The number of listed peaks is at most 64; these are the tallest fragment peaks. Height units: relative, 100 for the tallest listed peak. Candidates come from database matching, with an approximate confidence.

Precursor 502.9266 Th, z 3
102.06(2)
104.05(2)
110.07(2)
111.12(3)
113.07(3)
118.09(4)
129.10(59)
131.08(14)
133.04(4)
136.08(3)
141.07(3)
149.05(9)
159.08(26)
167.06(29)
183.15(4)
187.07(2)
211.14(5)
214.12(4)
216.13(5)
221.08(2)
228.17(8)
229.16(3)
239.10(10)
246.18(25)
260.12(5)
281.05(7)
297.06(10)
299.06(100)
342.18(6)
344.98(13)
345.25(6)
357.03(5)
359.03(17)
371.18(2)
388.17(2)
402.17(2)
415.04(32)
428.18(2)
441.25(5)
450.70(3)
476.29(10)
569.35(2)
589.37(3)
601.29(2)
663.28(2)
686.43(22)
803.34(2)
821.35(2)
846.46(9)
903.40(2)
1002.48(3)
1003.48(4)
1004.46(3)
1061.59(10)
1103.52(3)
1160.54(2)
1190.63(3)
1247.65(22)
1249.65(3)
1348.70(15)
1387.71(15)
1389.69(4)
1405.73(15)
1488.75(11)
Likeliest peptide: TGTGESKC(+57.02)PLMVKV (99%)
PTMs: carbamidomethylation on C8; Calculated mass: 1505.7582 Da; Precursor mass error: -0.1 ppm; Bond coverage: 12 of 13; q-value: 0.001; Protein: Transthyretin (TTR, P02766); Species: Homo sapiens; Observed mass: 1505.758 Da
Fragment ions:
ion	m/z
y1 +V	118.09
y2 +K	246.18
y3 +V	345.25
y4 +M	476.29
y5 +L	589.37
y6 +P	686.43
y7 +C(+57.02)	846.46
y9 +SK	1061.59
y10 +E	1190.63
y11 +G	1247.65
y12 +T	1348.70
y13 +G	1405.73
b2 +TG	159.08
b3 +T	260.12
b8	821.35
b13	1389.69
y2-H2O	228.17
y2-NH3	229.16
y13-H2O	1387.71
b2-H2O	141.07
b5-H2O	428.18
b8-H2O	803.34
b8-H2O^2	402.17
b9-H2O^2	450.70
a2	131.08
int. PLM	342.18
int. C(+57.02)PL	371.18
int. PLMV	441.25
int. PLMVK	569.35
imm. E	102.06
imm. M	104.05
imm. C(cam)	133.04

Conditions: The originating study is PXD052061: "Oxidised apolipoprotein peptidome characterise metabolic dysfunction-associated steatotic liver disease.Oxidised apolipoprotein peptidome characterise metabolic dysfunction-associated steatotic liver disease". The sample originates from Homo sapiens. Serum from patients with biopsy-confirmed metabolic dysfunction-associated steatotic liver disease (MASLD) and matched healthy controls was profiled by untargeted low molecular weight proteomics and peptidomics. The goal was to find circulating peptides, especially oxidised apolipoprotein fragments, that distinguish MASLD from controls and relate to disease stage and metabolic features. Recorded for this sample: material: serum. Proteolytic digestion was not part of the sample preparation. Measured on Q Exactive.